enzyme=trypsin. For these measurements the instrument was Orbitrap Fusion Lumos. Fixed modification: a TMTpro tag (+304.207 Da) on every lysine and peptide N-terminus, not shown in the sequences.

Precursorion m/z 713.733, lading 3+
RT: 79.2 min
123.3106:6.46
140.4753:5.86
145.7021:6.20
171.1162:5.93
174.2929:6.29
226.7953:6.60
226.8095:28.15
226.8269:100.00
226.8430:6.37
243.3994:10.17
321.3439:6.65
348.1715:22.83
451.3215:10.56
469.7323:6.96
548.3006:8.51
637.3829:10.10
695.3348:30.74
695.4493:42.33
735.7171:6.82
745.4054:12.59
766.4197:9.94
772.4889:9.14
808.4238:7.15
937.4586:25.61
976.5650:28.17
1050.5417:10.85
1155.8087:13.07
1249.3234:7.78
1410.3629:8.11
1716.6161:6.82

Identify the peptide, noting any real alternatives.
1. DQM(ox)IEILPLEKGE	99%

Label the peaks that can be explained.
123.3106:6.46 unassigned
140.4753:5.86 unassigned
145.7021:6.20 unassigned
171.1162:5.93 unassigned
174.2929:6.29 unassigned
226.7953:6.60 unassigned
226.8095:28.15 unassigned
226.8269:100.00 unassigned
226.8430:6.37 unassigned
243.3994:10.17 unassigned
321.3439:6.65 unassigned
348.1715:22.83 unassigned
451.3215:10.56 unassigned
469.7323:6.96 unassigned
548.3006:8.51 b2
637.3829:10.10 y3
695.3348:30.74 b3
695.4493:42.33 unassigned
735.7171:6.82 unassigned
745.4054:12.59 unassigned
766.4197:9.94 y4
772.4889:9.14 internal PLEK
808.4238:7.15 b4
937.4586:25.61 b5
976.5650:28.17 y6
1050.5417:10.85 b6
1155.8087:13.07 unassigned
1249.3234:7.78 unassigned
1410.3629:8.11 unassigned
1716.6161:6.82 unassigned

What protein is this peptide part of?
Lipoprotein (Bd1261, Q6MNJ2), residues 154 to 166.